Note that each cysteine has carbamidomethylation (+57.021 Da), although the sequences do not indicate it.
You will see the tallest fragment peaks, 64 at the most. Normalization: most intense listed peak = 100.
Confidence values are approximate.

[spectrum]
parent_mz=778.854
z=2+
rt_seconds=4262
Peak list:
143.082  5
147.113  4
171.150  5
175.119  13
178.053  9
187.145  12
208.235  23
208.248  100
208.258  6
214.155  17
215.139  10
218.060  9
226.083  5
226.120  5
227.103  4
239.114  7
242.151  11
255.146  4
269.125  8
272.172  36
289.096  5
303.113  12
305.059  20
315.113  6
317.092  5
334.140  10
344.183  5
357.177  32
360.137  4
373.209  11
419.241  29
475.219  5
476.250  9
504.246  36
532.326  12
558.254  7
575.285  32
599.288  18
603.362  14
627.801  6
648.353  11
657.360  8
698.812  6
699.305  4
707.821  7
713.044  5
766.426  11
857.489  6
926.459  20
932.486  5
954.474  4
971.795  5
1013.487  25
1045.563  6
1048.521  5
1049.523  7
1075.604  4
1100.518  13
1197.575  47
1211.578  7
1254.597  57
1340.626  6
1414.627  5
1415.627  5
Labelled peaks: 175.119 [y1 +R]; 272.172 [y2 +P]; 419.241 [y3 +F]; 532.326 [y4 +L]; 603.362 [y5 +A]; 766.426 [y6 +Y]; 926.459 [y7 +C]; 1013.487 [y8 +S]; 1100.518 [y9 +S]; 1197.575 [y10 +P]; 599.288 [y10++]; 1254.597 [y11 +G]; 627.801 [y11++]; 1414.627 [y12 +C]; 707.821 [y12++]; 143.082 [b2 +AA]; 303.113 [b3 +C]; 360.137 [b4 +G]; 255.146 [y2-NH3]; 698.812 [y12-H2O++]; 699.305 [y12-NH3++]; 218.060 [int. CG]; 289.096 [int. ACG]; 315.113 [int. CGP]; 1415.627 [y12 iso1]
First choice: AACGPSSCYALFPR (prob. 99%)
Modifications: only the fixed ones
Calculated monoisotopic mass: 1555.6912 Da
Intensity explained: 44%
Backbone bonds with an ion: 12 of 13
From protein: Endosialin (Cd248, Q91V98)
Measured neutral mass: 1555.693 Da

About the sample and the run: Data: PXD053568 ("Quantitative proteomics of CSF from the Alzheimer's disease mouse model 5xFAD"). Sample species: Mus musculus. Sample conditions: material: cerebrospinal fluid. Digest: trypsin. Mass spectrometer: Q Exactive HF. Fragmentation method: HCD.